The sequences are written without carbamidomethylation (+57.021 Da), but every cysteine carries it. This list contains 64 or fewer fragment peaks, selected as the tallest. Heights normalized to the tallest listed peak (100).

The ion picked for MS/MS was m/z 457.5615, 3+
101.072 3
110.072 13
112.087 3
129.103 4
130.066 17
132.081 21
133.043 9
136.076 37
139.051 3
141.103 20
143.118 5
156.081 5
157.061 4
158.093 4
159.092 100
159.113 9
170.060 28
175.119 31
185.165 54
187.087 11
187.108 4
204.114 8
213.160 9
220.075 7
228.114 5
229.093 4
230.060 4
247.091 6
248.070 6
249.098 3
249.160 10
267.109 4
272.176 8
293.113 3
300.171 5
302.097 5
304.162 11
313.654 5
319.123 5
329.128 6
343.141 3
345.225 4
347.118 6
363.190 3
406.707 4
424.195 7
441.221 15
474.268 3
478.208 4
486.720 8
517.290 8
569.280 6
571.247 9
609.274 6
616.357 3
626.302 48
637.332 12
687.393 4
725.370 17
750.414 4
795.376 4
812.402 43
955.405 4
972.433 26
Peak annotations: y1 (175.119), y2 (304.162), y3 (441.221), y4 (569.280), y5 (626.302), y5++ (313.654), y6 (725.370), y6++ (363.190), y7 (812.402), y7++ (406.707), y8 (972.433), y8++ (486.720), b2 (213.160), y1-NH3 (158.093), y3-NH3 (424.195), y5-NH3 (609.274), y7-NH3 (795.376), y8-NH3 (955.405), y8-NH3++ (478.208), y9-NH3++ (571.247), a2 (185.165), SV-CO internal (159.113), SV internal (187.108), CS-CO internal (220.075), CS-H2O internal (230.060), CS internal (248.070), HE-H2O internal (249.098), HE internal (267.109), LW-CO internal (272.176), LW internal (300.171), WC-CO internal (319.123), WC internal (347.118), Imm-Q (101.072), Imm-H (110.072), Imm-R-NH3 (112.087), Imm-C(cam) (133.043), Imm-W (159.092)
Peptide: VLWCSVGQHER (very high, 99%)
Modified residues: only the fixed ones | Formula: C59H91N19O17S | Monoisotopic mass: 1369.6561 Da | Precursor error: +4.8 ppm | Share of listed intensity explained: 68% | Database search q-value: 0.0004 | Protein match: Transferrin (TF, F6PKE1)
Another precursor seems to contribute: YLYEVAR (2+), giving y3 (345.225), y4 (474.268), y5 (637.332), y6 (750.414)

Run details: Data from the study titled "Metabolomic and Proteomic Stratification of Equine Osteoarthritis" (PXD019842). The sample was taken from Equus caballus. Digestion protease: trypsin. MS instrument: Q Exactive.